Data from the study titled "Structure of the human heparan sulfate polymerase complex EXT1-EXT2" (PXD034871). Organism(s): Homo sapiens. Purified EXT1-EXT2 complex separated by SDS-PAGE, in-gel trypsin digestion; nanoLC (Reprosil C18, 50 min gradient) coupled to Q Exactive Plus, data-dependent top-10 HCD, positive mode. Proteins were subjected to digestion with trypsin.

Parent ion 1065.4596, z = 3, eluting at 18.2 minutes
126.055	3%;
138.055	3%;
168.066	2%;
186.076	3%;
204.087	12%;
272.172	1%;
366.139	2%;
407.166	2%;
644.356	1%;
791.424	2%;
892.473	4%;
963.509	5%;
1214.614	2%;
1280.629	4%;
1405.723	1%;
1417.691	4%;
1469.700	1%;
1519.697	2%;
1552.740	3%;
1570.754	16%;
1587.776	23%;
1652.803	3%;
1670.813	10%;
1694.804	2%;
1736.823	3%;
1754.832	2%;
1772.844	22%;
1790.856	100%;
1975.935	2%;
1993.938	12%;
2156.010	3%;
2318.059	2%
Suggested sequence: EMLHNATFC(cam)LVPR plus an N-glycan near 1607 Da; its composition is open
Confidence in the match: 90%
Precursor neutral mass: 3193.357 Da
Fragment assignments: 1790.86 Y1 | 1587.78 Y0 | 204.09 HexNAc oxonium | 1993.94 Y2 | 963.51 y8 | 892.47 y7 | 2156.01 Y3 | 138.06 HexNAc fragment oxonium | 186.08 HexNAc-H2O oxonium | 1214.61 y10 | 2318.06 Y4 | 791.42 y6 | 168.07 HexNAc-2H2O oxonium | 366.14 HexHexNAc oxonium | 644.36 y5 | 272.17 y2